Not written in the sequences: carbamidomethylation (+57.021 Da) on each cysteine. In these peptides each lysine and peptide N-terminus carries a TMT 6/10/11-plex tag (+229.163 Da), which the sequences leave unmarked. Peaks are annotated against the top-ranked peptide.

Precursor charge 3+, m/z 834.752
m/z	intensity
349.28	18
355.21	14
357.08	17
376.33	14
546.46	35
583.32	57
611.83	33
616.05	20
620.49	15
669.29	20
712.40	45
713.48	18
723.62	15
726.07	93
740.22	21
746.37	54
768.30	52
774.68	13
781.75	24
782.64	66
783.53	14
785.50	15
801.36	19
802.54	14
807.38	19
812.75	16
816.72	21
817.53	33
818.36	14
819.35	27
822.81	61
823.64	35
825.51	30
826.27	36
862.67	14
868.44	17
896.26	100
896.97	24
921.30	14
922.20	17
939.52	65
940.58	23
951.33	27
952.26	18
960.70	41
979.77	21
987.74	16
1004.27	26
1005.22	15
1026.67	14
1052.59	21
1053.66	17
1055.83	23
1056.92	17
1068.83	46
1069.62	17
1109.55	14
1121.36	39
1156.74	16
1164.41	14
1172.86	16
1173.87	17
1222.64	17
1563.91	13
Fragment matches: y3 +SSR (349.28); y5 +SF (583.32); y6 +E (712.40); y7 +I (825.51); y8 +N (939.52); y9 +I (1052.59); b9 (1109.55); b10 +I (1222.64); b10(2+) (611.83); b11(2+) +D (669.29); b12(2+) +L (726.07); b13 +I (1563.91); b13(2+) (782.64); b15(2+) +NI (896.26); b16(2+) +E (960.70); b17(2+) +S (1004.27); b19(2+) +FS (1121.36); y7-H2O (807.38); b18-H2O(2+) (1068.83); a2 (376.33); y6 iso1 (713.48); y8 iso1 (940.58); y9 iso1 (1053.66)
Putative peptide: SSMGMDISAIDLINIESFSSR
Conf.: 99%
Formula: C103[13C]4H177N26[15N]O37S2; Protein match: Nucleolar protein 56 (NOP56, O00567); Protein positions: 250-270; Protein's organism: Homo sapiens; Order not shown by the fragments: S1-A9, S20-R21

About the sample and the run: This sample is of Homo sapiens origin. The protease used was trypsin. Fragmentation was carried out by CID, with Orbitrap Fusion Lumos as the instrument. Fragments were measured at unit resolution, so match them within 0.5 m/z.